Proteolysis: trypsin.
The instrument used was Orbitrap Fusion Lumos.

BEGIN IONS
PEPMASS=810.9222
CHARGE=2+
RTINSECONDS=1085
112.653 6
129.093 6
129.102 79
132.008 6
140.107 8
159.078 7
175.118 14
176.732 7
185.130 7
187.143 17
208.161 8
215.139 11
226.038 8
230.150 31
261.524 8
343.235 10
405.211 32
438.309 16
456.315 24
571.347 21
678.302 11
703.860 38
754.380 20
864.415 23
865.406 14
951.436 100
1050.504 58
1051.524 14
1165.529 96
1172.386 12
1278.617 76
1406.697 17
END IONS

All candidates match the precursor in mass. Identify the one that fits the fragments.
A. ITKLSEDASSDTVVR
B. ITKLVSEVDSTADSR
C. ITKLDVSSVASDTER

C, which is ITKLDVSSVASDTER. Matched b and y ions by option: 9 for A, 9 for B and 15 for C.

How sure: 99%
What each peak is: 175.118 (y1), 187.143 (a2), 215.139 (b2), 230.150 (internal TK), 343.235 (b3), 405.211 (y3), 438.309 (b4-H2O), 456.315 (b4), 571.347 (b5), 678.302 (y6), 703.860 (y13++), 754.380 (y14++), 864.415 (y8), 951.436 (y9), 1050.504 (y10), 1165.529 (y11), 1278.617 (y12), 1406.697 (y13)